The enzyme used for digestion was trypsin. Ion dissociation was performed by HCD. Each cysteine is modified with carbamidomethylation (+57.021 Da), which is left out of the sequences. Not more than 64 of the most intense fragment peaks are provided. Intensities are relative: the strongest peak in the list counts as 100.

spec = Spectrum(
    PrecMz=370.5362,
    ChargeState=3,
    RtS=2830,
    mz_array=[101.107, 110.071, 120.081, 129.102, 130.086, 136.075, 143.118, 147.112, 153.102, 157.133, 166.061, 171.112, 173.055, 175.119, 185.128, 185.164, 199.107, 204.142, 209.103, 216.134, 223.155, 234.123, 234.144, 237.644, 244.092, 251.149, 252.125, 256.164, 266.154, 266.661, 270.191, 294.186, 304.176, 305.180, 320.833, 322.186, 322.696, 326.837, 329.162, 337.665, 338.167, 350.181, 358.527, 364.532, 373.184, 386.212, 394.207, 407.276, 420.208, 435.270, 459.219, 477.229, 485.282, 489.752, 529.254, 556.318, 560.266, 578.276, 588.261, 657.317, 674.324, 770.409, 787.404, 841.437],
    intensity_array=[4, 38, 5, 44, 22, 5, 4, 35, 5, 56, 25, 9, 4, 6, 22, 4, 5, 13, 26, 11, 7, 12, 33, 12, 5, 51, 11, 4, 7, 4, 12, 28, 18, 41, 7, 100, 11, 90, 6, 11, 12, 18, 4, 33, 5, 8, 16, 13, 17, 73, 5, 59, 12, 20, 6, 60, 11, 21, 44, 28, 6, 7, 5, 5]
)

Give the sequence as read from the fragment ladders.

The uncharged mass of the precursor at m/z 370.5362 (3+) is 1108.587 Da.

With water plus a proton (19.018) as the starting point, the y ladder from the C-terminus reads:
y1 147.112: +128.094 = K
y2 234.144: +87.032 = S
y3 305.180: +71.036 = A
y4 420.208: +115.028 = D
y5 477.229: +57.021 = G
y6 578.276: +101.047 = T
From the last y ion to the whole peptide (MH+): 531.32 = a gap that this step does not resolve

b series, read from the N-terminus, beginning at a proton (1.007):
b2 251.149: +250.142 = maybe H + L/I; order not shown
b3 322.186: +71.037 = A
b4 435.270: +113.084 = L/I

b 435.270 plus y 578.276 differs from the neutral mass plus two protons by 97.06 = P

Combined: (250.142 Da)ALPTGDASK. These steps give only the mass of each gap. Read L as L or I.

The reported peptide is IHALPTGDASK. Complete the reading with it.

250.142 Da is IH, whose residues add up to 250.143.
Its calculated mass is 1108.588 Da, and the precursor gives 1108.587.

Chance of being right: 99%
Fragment assignments: {"K immonium": 101.107, "H immonium": 110.071, "y(1)-18": 129.102, "y(1)-17": 130.086, "y(1)": 147.112, "int. AL-28": 157.133, "int. PT-28": 171.112, "int. GD": 173.055, "int. AL": 185.128, "int. PT": 199.107, "int. HA": 209.103, "y(2)-18": 216.134, "a(2)": 223.155, "y(2)": 234.144, "int. GDA": 244.092, "b(2)": 251.149, "b(5)(2+)": 266.661, "b(3)-18": 304.176, "y(3)": 305.180, "b(3)": 322.186, "y(7)-18(2+)": 329.162, "y(7)(2+)": 338.167, "p-18(3+)": 364.532, "b(8)-18(2+)": 394.207, "a(4)": 407.276, "y(4)": 420.208, "b(4)": 435.270, "y(5)-18": 459.219, "y(5)": 477.229, "y(10)-18(2+)": 489.752, "y(6)-18": 560.266, "y(6)": 578.276, "y(7)-18": 657.317, "y(8)-18": 770.409, "b(8)-18": 787.404, "y(9)-18": 841.437}